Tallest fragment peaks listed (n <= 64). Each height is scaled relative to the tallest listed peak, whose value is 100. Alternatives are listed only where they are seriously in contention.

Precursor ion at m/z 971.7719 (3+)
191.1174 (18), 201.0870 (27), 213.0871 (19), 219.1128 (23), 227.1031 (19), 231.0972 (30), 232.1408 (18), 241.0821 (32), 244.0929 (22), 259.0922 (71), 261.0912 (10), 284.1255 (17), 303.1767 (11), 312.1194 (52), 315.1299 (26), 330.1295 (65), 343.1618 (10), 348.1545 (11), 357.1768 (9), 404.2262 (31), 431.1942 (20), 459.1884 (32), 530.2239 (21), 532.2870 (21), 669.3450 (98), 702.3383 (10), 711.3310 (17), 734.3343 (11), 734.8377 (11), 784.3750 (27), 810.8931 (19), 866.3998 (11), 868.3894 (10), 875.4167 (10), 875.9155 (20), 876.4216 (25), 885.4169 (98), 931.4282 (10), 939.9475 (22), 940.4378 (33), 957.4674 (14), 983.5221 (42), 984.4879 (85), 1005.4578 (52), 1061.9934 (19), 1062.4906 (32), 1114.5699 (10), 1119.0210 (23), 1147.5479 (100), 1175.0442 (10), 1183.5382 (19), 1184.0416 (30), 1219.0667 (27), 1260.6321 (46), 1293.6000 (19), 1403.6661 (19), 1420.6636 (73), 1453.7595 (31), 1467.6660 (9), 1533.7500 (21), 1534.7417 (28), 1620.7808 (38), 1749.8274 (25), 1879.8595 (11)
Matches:
1. EEAFAENLMEESLC(+57.02)LYVTDHQTAGR	confident, 99%
Molecular formula: C123H189N33O45S2
Theoretical neutral mass: 2912.2957 Da
Error: -0.6 ppm
Cleavages seen: 22 of 24
Protein: Biotin synthetase (B9G79_05500, A0A1Z3N6N3)
Position in protein: 42-66
Organism: Bdellovibrio bacteriovorus
Order not fixed by the main ion series: G24-R25
Ion assignments: int(AF-CO) (191.12), int(EA) (201.09), int(AF) (219.11), a2 (231.10), y2 (232.14), b2-H2O (241.08), int(EN) (244.09), b2 (259.09), int(ME) (261.09), y3 (303.18), b3-H2O (312.12), int(AEN) (315.13), b3 (330.13), int(EAF) (348.15), int(ENL) (357.18), y4 (404.23), b4-H2O (459.19), b5-H2O (530.22), y5 (532.29), y6 (669.35), y7 (784.38), y14^2 (810.89), y8-NH3 (868.39), y15^2 (875.42), y15^2 13C (875.92), y15^2 13C2 (876.42), y8 (885.42), y16-NH3^2 (931.43), y16^2 (939.95), y9 (984.49), y17^2 (1005.46), y18^2 (1061.99), y18^2 13C (1062.49), y19^2 (1119.02), y10 (1147.55), y20^2 (1183.54), y20^2 13C (1184.04), y21^2 (1219.07), y11 (1260.63), y12 (1420.66), y13 (1533.75), y13 13C (1534.74), y14 (1620.78), y15 (1749.83)

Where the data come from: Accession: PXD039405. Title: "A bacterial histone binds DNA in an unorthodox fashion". Sample details: organism: Bdellovibrio bacteriovorus; material: cells; extract: whole cell extract; method: Q Exactive, HCD, 120 min gradient. Proteins were digested with trypsin. These are HCD spectra.